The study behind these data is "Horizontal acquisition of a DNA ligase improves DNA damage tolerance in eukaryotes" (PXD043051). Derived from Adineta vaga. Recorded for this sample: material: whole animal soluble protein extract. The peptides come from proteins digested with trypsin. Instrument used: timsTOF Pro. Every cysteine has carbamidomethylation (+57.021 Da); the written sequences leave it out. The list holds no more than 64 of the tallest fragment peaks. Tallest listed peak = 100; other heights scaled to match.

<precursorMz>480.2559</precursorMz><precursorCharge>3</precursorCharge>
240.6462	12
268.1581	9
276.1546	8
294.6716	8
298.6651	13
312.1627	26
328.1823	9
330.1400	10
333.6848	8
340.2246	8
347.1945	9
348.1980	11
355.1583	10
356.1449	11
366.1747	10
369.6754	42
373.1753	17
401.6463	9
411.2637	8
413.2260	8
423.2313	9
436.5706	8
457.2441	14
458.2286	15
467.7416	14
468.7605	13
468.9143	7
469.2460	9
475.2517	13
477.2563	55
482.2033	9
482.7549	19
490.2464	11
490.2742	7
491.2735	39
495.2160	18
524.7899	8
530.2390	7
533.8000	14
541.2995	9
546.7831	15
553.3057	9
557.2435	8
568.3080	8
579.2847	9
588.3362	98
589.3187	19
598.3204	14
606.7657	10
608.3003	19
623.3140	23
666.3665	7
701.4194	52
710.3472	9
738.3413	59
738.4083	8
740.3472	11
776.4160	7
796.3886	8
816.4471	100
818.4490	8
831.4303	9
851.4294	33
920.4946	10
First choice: DKELHDILQAEK (50%); or DKELHDIIQAEK (50%)
Mass alone cannot separate the I and L versions.
Labelled peaks for the leading candidate:
276.1546: y_2
294.6716: y_5^2
312.1627: b_5^2
347.1945: y_3
355.1583: b_3-H2O
356.1449: b_3-NH3
366.1747: internal LHD
369.6754: b_6^2
373.1753: b_3
457.2441: y_4-H2O
458.2286: y_4-NH3
475.2517: y_4
477.2563: y_8^2
482.7549: b_8^2
524.7899: y_9-H2O^2
533.8000: y_9^2
546.7831: b_9^2
588.3362: y_5
589.3187: y_10-H2O^2
598.3204: y_10^2
623.3140: b_5
701.4194: y_6
710.3472: a_6
738.3413: b_6
816.4471: y_7
851.4294: b_7